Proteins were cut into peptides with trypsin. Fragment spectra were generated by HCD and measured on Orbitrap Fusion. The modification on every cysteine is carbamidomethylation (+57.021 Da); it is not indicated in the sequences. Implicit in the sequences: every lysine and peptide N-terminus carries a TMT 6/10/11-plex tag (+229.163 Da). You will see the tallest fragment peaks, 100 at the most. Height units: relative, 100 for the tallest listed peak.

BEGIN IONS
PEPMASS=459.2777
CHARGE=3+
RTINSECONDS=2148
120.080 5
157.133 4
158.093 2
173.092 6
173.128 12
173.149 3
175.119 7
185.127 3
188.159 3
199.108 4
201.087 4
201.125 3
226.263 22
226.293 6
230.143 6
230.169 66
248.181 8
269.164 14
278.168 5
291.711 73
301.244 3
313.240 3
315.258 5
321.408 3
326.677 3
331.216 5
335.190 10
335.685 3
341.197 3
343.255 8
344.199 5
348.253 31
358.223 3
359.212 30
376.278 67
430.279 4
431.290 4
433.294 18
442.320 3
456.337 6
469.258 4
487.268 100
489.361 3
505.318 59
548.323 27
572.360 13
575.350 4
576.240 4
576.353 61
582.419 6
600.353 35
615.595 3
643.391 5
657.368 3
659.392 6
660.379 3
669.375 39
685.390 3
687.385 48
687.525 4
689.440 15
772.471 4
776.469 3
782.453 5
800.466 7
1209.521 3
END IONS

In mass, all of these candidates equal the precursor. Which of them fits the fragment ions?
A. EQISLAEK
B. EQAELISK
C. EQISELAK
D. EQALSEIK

Select A (EQISLAEK). In terms of matched b and y ions, the counts are 10 for A, 3 for B, 7 for C and 4 for D.

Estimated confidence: near certain, 99%
Assigned peaks: 487.268 is b(2) | 376.278 is y(1) | 230.169 is cleaved tag | 576.353 is y(3) | 505.318 is y(2) | 687.385 is b(4) | 669.375 is b(4)-H2O | 600.353 is b(3) | 359.212 is b(1) | 689.440 is y(4) | 572.360 is a(3) | 173.128 is int(IS-CO) | 800.466 is b(5) | 659.392 is a(4) | 173.092 is int(AE-CO) | 331.216 is a(1) | 782.453 is b(5)-H2O | 772.471 is a(5) | 469.258 is b(2)-H2O | 157.133 is int(LA-CO) | 201.087 is int(AE) | 776.469 is y(5) | 185.127 is int(LA) | 201.125 is int(IS)